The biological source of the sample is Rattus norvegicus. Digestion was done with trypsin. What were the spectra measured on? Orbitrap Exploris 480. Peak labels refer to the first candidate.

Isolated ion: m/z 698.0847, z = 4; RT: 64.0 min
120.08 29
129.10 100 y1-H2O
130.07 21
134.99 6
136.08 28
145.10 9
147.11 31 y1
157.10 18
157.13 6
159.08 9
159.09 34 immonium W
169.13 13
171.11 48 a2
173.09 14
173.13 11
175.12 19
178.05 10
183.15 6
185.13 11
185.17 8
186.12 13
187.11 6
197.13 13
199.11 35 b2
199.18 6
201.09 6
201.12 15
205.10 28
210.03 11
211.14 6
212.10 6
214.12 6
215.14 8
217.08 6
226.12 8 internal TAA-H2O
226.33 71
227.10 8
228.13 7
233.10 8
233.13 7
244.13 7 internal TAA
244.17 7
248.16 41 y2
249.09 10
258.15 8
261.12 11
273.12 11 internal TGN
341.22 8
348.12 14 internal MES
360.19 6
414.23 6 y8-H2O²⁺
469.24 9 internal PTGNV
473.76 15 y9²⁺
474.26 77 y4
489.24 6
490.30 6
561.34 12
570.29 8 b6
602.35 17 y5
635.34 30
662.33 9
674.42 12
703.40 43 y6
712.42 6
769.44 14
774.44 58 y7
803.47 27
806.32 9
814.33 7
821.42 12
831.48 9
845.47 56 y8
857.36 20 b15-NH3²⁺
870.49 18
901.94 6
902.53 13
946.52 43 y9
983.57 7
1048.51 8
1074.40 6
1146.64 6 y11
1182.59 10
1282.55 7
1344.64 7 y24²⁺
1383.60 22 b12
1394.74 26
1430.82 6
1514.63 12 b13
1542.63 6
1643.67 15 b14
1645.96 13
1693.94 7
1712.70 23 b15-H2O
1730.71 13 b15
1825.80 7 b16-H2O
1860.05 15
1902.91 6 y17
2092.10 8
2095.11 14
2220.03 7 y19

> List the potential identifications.
TPTGNVWMTHEEMESLTAATKPETK
Reliability: near certain
Next best: nothing close
Probable co-eluting peptide: LATQLTGPVMPIR [z=2] - y1 175.12, b2 185.13, y6 712.42, y7 769.44, y8 870.49, y9 983.57